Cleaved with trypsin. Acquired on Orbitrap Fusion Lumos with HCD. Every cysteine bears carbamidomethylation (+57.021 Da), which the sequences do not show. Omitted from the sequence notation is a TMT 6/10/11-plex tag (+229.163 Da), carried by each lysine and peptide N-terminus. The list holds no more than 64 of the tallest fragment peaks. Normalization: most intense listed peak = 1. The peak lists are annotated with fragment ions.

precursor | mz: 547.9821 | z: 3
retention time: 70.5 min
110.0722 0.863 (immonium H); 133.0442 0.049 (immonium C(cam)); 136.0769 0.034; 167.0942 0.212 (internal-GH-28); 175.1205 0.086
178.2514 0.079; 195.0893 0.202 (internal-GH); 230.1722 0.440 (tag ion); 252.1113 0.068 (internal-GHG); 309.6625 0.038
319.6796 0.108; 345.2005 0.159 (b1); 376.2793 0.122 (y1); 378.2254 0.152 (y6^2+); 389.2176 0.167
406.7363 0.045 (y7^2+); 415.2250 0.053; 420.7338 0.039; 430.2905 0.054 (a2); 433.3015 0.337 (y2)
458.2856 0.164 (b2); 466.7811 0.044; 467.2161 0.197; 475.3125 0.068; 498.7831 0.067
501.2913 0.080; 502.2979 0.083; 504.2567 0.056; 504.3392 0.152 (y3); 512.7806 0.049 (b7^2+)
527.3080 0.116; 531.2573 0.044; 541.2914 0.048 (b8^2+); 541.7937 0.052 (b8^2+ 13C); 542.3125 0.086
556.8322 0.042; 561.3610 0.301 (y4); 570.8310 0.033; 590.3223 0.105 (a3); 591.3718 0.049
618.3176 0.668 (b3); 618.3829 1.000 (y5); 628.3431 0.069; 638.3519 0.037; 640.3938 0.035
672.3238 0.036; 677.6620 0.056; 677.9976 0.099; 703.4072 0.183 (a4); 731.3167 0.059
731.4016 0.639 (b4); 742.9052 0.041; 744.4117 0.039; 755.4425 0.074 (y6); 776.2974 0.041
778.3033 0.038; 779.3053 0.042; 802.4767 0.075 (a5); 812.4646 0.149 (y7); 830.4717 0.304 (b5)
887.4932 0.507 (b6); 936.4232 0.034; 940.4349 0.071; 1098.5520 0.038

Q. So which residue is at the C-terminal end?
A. Lysine, i.e. K.

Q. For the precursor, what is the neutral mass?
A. With 1.00728 as the proton mass, (m/z − 1.00728) × 3 = 1640.924 Da.

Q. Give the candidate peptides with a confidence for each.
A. N(deam)ICLVGHGGAGK
Conf.: almost certain

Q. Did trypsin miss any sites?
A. No site was missed.